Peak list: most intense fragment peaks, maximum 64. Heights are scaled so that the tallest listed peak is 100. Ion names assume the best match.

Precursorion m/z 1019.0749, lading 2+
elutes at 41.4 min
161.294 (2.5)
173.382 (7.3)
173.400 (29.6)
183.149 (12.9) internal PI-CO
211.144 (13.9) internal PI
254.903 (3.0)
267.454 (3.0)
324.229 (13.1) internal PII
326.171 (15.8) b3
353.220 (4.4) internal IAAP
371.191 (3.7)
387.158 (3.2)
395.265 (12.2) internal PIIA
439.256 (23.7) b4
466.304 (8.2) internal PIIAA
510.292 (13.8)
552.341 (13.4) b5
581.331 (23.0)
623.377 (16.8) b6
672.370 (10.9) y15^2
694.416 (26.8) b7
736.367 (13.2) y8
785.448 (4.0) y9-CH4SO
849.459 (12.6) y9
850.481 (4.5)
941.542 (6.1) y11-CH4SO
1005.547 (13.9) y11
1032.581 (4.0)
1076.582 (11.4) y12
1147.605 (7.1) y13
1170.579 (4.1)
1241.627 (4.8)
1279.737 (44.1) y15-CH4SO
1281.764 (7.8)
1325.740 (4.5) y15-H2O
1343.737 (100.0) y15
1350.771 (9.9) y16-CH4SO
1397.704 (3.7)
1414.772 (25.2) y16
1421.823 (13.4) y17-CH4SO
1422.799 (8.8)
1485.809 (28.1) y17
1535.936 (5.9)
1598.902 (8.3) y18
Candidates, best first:
* IDPIIAAPVAAGVLGGSM(ox)LGAK (0.90)
PTMs: oxidation on M18 | Molecular formula: C91H157N23O27S | Intensity explained: 78% | Cleavages seen: 10 of 21 | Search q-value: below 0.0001 | Protein match: Probable membrane transporter protein (FEAC_19270, A0A0D8FVP8) | Position in protein: 247-268 | Precursor neutral mass: 2036.135 Da | Stretches of unproven order: I1-P3, P8-V9, G12-V13, G15-K22

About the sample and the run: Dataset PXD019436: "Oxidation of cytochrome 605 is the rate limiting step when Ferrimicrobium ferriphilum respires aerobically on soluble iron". Organism of origin: Ferrimicrobium acidiphilum DSM 19497. Sample conditions: run type: fraction series; strain: DSM 19497; material: cells; fraction: basic reverse phase fraction 06. Protein digestion was performed with trypsin. Instrument and fragmentation method: Orbitrap Fusion, HCD.